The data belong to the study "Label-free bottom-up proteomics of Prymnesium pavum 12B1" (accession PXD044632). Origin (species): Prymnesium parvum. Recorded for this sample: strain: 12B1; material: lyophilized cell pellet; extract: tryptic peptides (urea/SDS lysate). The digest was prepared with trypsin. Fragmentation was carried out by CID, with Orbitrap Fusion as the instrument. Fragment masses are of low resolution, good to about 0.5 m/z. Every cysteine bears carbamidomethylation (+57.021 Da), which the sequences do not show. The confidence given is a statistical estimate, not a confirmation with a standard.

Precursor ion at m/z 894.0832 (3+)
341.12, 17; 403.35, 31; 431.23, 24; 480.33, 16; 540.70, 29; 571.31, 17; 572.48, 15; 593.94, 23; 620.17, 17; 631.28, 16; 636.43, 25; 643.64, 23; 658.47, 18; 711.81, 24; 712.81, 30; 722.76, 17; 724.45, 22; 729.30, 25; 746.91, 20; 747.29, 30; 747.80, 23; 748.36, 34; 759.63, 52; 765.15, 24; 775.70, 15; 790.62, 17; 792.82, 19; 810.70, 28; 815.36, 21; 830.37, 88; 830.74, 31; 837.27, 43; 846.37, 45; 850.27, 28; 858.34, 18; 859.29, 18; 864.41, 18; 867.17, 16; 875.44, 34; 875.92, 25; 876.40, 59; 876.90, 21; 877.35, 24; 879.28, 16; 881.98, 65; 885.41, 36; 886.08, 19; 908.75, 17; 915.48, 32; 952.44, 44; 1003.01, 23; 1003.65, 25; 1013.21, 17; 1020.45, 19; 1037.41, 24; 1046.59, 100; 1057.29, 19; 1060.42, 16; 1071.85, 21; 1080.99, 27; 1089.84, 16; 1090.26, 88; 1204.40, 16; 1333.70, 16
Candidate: VDTDASSTSPVYADEPAVKP[+15.9949]SEEAAK
Confidence: 0.35
Competing matches: other 0.65
Measured neutral mass: 2679.228 Da
Assignments:
341.12, 17 unknown; 403.35, 31 unknown; 431.23, 24 b4; 480.33, 16 unknown; 540.70, 29 unknown; 571.31, 17 b6-H2O; 572.48, 15 unknown; 593.94, 23 unknown; 620.17, 17 unknown; 631.28, 16 unknown; 636.43, 25 y12++; 643.64, 23 unknown; 658.47, 18 unknown; 711.81, 24 unknown; 712.81, 30 unknown; 722.76, 17 unknown; 724.45, 22 unknown; 729.30, 25 y14++ or y7-H2O; 746.91, 20 unknown; 747.29, 30 y7; 747.80, 23 unknown; 748.36, 34 unknown; 759.63, 52 unknown; 765.15, 24 unknown; 775.70, 15 unknown; 790.62, 17 unknown; 792.82, 19 unknown; 810.70, 28 unknown; 815.36, 21 unknown; 830.37, 88 unknown; 830.74, 31 unknown; 837.27, 43 unknown; 846.37, 45 b9-H2O; 850.27, 28 unknown; 858.34, 18 y8-NH3; 859.29, 18 unknown; 864.41, 18 b9; 867.17, 16 unknown; 875.44, 34 y8; 875.92, 25 unknown; 876.40, 59 unknown; 876.90, 21 unknown; 877.35, 24 unknown; 879.28, 16 unknown; 881.98, 65 unknown; 885.41, 36 unknown; 886.08, 19 unknown; 908.75, 17 unknown; 915.48, 32 unknown; 952.44, 44 y18++; 1003.01, 23 y19++; 1003.65, 25 unknown; 1013.21, 17 unknown; 1020.45, 19 unknown; 1037.41, 24 unknown; 1046.59, 100 y20++; 1057.29, 19 unknown; 1060.42, 16 b11; 1071.85, 21 unknown; 1080.99, 27 unknown; 1089.84, 16 unknown; 1090.26, 88 y21++; 1204.40, 16 unknown; 1333.70, 16 unknown